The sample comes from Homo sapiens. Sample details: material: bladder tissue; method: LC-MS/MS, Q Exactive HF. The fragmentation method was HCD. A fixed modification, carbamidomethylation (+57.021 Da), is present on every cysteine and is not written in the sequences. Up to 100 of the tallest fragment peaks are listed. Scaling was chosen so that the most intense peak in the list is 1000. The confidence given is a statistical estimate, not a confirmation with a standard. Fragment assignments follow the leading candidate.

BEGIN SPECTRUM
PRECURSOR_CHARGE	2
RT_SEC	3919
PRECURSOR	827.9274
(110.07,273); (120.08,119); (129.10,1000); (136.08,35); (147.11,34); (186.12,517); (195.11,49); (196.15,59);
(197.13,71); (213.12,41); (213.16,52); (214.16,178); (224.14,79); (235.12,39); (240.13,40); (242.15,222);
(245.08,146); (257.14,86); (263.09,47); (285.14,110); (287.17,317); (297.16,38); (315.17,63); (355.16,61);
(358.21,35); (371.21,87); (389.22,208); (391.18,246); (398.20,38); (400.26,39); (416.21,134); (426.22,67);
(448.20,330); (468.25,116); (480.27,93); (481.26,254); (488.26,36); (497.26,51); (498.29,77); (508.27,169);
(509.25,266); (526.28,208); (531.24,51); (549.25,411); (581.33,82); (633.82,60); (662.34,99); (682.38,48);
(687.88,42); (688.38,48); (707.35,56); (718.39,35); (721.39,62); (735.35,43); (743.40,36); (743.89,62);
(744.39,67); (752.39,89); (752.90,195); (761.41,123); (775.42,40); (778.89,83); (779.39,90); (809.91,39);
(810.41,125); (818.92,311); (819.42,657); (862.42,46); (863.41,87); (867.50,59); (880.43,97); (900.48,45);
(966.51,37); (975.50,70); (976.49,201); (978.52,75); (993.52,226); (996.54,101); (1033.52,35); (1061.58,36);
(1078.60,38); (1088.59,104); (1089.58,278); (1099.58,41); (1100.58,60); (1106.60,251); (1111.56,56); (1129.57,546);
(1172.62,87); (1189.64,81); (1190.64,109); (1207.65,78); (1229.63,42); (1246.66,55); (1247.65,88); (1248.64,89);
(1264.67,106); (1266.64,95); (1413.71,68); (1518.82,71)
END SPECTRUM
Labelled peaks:
ion	m/z
y2	263.09
y3	391.18
y4	448.20
y5	549.25
y6	662.34
y7	775.42
y10	1129.57
y11	1266.64
y11²⁺	633.82
y12	1413.71
y12²⁺	707.35
b2	242.15
b3	389.22
b4	526.28
b7	880.43
b8	993.52
b8²⁺	497.26
b9	1106.60
b10	1207.65
b11	1264.67
b13²⁺	761.41
y2-H2O	245.08
y5-H2O	531.24
y10-H2O	1111.56
b2-H2O	224.14
b3-H2O	371.21
b4-H2O	508.27
b4-NH3	509.25
b6-NH3	735.35
b7-H2O	862.42
b7-NH3	863.41
b8-H2O	975.50
b8-NH3	976.49
b8-H2O²⁺	488.26
b9-H2O	1088.59
b9-NH3	1089.58
b10-H2O	1189.64
b11-H2O	1246.66
b11-NH3	1247.65
b12-H2O²⁺	687.88
b12-NH3²⁺	688.38
b13-H2O²⁺	752.39
b13-NH3²⁺	752.90
a2	214.16
a4	498.29
a9	1078.60
precursor-H2O²⁺	818.92
precursor-NH3²⁺	819.42
internal-GK	186.12
internal-HP	235.12
internal-FH-CO	257.14
internal-FH	285.14
internal-TGK	287.17
internal-GKE-H2O	297.16
internal-GKE	315.17
internal-PEQ	355.16
internal-ITGK	400.26
internal-TGKE	416.21
internal-PEQL	468.25
internal-PEQLI	581.33
internal-PEQLIT	682.38
immonium H	110.07
immonium F	120.08
b10-H2O M+1	1190.64
Proposed sequence: QIFHPEQLITGKED
ID confidence: 0.50
Could also be: QLFHPEQLITGKED [0.50]